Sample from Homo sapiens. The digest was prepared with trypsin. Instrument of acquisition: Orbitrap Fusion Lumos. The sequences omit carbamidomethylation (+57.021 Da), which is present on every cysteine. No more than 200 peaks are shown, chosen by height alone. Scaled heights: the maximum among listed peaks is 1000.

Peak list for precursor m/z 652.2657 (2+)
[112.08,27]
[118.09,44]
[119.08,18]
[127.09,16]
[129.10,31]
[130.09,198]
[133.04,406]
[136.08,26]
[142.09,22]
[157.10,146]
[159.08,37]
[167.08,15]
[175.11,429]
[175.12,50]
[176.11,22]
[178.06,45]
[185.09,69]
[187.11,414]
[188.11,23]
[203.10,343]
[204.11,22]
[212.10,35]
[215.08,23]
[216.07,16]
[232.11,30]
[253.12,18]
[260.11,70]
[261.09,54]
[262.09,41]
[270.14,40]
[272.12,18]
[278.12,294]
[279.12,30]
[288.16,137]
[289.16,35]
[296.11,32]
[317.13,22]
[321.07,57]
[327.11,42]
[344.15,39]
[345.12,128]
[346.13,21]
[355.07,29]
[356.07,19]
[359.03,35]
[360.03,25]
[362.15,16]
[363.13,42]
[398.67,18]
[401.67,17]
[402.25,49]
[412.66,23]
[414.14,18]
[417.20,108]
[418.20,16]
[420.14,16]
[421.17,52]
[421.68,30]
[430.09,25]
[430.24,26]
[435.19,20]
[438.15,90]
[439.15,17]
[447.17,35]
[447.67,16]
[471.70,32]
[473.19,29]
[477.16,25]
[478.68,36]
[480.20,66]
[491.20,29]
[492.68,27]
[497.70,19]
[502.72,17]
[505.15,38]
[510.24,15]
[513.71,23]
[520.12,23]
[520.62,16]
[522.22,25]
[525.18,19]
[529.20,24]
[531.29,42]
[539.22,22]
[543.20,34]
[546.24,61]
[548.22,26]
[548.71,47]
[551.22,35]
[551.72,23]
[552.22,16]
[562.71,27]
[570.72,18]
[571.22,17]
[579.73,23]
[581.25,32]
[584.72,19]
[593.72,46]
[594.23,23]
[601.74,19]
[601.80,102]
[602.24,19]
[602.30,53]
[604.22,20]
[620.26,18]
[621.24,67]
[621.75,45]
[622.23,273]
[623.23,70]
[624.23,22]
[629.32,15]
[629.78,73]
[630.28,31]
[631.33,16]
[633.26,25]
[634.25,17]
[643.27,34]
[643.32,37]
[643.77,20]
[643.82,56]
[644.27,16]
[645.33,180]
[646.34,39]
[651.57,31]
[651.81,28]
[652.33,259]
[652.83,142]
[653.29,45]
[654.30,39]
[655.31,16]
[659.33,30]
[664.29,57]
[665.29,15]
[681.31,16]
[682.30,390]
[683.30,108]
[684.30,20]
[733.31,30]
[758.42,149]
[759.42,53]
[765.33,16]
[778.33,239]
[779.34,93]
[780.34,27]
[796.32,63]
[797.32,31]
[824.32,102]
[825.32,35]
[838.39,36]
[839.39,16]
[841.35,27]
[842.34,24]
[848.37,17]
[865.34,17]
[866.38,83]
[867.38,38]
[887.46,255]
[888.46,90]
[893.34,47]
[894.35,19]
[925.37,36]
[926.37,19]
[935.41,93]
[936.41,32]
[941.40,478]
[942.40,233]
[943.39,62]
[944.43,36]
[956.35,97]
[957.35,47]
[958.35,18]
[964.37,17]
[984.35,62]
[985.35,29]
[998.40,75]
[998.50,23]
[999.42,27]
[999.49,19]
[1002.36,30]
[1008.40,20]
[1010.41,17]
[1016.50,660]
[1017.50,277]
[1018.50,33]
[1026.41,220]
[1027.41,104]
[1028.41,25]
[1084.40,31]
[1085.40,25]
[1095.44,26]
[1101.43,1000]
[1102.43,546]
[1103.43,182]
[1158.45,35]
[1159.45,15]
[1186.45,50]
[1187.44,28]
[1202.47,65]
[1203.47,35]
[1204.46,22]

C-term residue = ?
Valine, symbol V.

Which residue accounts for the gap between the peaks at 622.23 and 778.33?
Gap: 156.10 | Match: arginine (R) | Residue mass: 156.10

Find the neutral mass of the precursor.
The neutral mass is 1302.517 Da, from (m/z − 1.00728) × 2.

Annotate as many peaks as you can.
118.09 y1
278.12 y2
438.15 y3
525.18 y4
622.23 y5
778.33 y6
941.40 y7
1101.43 y8
551.22 y8^2
1202.47 y9
601.74 y9^2
203.10 b2
363.13 b3
682.30 b5
866.38 b7
1026.41 b8
513.71 b8^2
1186.45 b9
593.72 b9^2
260.11 y2-18
420.14 y3-18
604.22 y5-18
1084.40 y8-17
185.09 b2-18
345.12 b3-18
664.29 b5-18
848.37 b7-18
1008.40 b8-18
584.72 b9-18^2
175.11 a2
654.30 a5
838.39 a7
1158.45 a9
262.09 TC internal
321.07 CC internal
480.20 CYR internal
505.15 PSCC internal
581.25 TCYR internal
133.04 Imm-C(cam)
136.08 Imm-Y
176.11 a2 M+1
204.11 b2 M+1
279.12 y2 M+1
346.13 b3-18 M+1
439.15 y3 M+1
551.72 y8^2 M+1
594.23 b9^2 M+1
602.24 y9^2 M+1
623.23 y5 M+1
624.23 y5 M+2
655.31 a5 M+1
665.29 b5-18 M+1
683.30 b5 M+1
684.30 b5 M+2
779.34 y6 M+1
780.34 y6 M+2
839.39 a7 M+1
867.38 b7 M+1
942.40 y7 M+1
943.39 y7 M+2
1027.41 b8 M+1
1028.41 b8 M+2
1085.40 y8-17 M+1
1102.43 y8 M+1
1103.43 y8 M+2
1159.45 a9 M+1
1187.44 b9 M+1
1203.47 y9 M+1

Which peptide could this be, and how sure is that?
TTCYRPSCCV
P(correct): 99%